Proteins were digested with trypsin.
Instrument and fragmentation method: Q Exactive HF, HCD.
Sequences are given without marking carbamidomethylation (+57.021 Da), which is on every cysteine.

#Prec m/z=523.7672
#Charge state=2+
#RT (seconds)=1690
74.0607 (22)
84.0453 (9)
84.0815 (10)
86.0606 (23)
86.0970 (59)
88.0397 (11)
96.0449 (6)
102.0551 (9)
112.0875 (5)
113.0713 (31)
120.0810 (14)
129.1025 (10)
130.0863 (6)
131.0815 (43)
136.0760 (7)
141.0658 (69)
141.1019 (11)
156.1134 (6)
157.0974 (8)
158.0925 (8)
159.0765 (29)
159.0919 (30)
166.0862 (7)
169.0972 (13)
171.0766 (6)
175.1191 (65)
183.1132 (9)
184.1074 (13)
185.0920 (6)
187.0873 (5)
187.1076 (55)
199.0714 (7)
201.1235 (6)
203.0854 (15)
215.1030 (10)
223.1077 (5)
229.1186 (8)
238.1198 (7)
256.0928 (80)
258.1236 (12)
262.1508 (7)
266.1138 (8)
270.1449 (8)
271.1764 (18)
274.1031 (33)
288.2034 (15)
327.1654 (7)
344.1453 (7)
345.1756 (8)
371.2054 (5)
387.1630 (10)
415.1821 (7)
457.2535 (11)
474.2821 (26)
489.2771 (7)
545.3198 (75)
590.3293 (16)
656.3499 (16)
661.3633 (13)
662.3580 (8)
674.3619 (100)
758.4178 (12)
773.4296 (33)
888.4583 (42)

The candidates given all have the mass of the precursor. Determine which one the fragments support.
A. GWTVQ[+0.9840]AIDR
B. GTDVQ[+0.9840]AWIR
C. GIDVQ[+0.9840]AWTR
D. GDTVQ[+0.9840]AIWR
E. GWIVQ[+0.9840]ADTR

B, namely GTDVQ[+0.9840]AWIR. b and y ion matches: 1 for A, 9 for B, 1 for C, 6 for D and 2 for E.

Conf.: 99%
Explained peaks: Imm-T 74.0607 | Imm-L/I 86.0970 | Imm-D 88.0397 | Imm-R-17 112.0875 | a2 131.0815 | b2-18 141.0658 | y1-17 158.0925 | b2 159.0765 | Imm-W 159.0919 | y1 175.1191 | internal DV-28 187.1076 | internal VQ[+0.9840]-28 201.1235 | internal DV 215.1030 | internal VQ[+0.9840] 229.1186 | b3-18 256.0928 | internal AW 258.1236 | y2-17 271.1764 | b3 274.1031 | y2 288.2034 | internal DVQ[+0.9840] 344.1453 | internal AWI 371.2054 | internal DVQ[+0.9840]A 415.1821 | y3-17 457.2535 | y3 474.2821 | y4 545.3198 | y5 674.3619 | y6 773.4296 | y7 888.4583